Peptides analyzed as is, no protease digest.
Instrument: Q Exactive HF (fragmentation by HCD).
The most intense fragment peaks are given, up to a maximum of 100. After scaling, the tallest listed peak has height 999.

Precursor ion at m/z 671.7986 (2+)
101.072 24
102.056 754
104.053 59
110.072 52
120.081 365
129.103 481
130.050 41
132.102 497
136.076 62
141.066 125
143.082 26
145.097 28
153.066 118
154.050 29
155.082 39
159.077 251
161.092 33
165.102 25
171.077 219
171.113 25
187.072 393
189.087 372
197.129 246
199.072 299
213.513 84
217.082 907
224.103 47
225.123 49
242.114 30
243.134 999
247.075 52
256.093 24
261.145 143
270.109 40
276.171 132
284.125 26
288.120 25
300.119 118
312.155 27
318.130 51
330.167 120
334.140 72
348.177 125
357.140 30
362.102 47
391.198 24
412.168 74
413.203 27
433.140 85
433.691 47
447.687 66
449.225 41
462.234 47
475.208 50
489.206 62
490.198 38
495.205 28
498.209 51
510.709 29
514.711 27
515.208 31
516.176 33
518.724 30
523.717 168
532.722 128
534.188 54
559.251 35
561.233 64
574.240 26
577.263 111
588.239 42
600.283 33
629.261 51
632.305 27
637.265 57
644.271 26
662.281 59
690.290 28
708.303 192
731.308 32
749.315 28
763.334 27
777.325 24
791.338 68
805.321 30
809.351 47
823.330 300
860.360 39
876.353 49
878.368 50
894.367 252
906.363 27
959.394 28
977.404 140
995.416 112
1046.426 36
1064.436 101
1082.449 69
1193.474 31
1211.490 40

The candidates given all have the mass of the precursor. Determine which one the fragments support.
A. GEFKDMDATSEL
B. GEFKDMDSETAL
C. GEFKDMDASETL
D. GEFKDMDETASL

Answer: A

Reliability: 99%
Fragment annotation: {"102.056": "immonium E", "104.053": "immonium M", "120.081": "immonium F", "132.102": "y1", "159.077": "a2", "161.092": "internal TS-CO", "171.077": "internal TS-H2O", "187.072": "b2", "189.087": "internal TS", "199.072": "internal SE-H2O", "217.082": "internal SE", "243.134": "y2-H2O", "247.075": "internal DM", "261.145": "y2", "270.109": "internal DAT-H2O", "276.171": "internal FK", "288.120": "internal DAT", "300.119": "internal TSE-H2O", "318.130": "internal TSE", "330.167": "y3-H2O", "334.140": "b3", "348.177": "y3", "362.102": "internal DMD", "391.198": "internal FKD", "412.168": "b7(2+)", "433.140": "internal DMDA", "447.687": "b8(2+)", "449.225": "y4", "462.234": "b4", "489.206": "b9-H2O(2+)", "490.198": "internal KDMD", "498.209": "b9(2+)", "532.722": "b10-H2O(2+)", "559.251": "b5-H2O", "577.263": "b5", "690.290": "b6-H2O", "708.303": "b6", "805.321": "b7-H2O", "823.330": "b7", "876.353": "b8-H2O", "894.367": "b8", "977.404": "b9-H2O", "995.416": "b9", "1064.436": "b10-H2O", "1082.449": "b10", "1193.474": "b11-H2O", "1211.490": "b11"}